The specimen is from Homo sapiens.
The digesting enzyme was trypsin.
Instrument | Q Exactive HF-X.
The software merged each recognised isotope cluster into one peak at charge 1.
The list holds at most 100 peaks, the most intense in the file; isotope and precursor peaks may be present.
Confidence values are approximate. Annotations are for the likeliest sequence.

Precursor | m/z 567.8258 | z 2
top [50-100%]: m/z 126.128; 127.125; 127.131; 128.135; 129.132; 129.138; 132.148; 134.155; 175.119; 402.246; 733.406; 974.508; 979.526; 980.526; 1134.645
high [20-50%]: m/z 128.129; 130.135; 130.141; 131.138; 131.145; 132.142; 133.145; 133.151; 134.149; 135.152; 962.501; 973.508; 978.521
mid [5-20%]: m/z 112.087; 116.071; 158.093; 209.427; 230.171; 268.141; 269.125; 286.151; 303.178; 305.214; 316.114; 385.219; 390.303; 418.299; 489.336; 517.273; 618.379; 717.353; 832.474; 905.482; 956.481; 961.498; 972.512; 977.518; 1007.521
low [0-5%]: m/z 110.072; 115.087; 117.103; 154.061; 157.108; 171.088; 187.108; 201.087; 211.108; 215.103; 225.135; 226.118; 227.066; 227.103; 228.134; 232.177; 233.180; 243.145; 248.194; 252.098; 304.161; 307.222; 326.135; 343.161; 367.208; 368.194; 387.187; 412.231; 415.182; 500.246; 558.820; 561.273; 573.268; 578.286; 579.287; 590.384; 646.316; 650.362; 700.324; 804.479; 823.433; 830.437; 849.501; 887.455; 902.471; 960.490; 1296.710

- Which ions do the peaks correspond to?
  175.119 is y1 +R, 303.178 is y2 +Q, 402.246 is y3 +V, 517.273 is y4 +D, 646.316 is y5 +E, 717.353 is y6 +A, 418.299 is b1 +[TMTpro]-L, 489.336 is b2 +A, 618.379 is b3 +E, 733.406 is b4 +D, 832.474 is b5 +V, 157.108 is y1-H2O, 158.093 is y1-NH3, 286.151 is y2-NH3, 385.219 is y3-NH3, 500.246 is y4-NH3, 700.324 is y6-NH3, 390.303 is a1, 590.384 is a3, 804.479 is a5, 558.820 is precursor-H2O^2+, 1134.645 is precursor, 316.114 is int(AED), 343.161 is int(DVQ), 415.182 is int(AEDV), 112.087 is Imm-R-NH3, 305.214 is cleaved tag, 126.128 is reporter, 127.125 is reporter, 127.131 is reporter, 128.129 is reporter, 128.135 is reporter, 129.132 is reporter, 129.138 is reporter, 130.135 is reporter, 130.141 is reporter, 131.138 is reporter, 131.145 is reporter, 132.142 is reporter, 132.148 is reporter, 133.145 is reporter, 133.151 is reporter, 134.149 is reporter, 134.155 is reporter, 135.152 is reporter

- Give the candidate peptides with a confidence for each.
  [TMTpro]-LAEDVQR [98%]

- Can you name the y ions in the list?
  y1, y2, y3, y4, y5 and y6.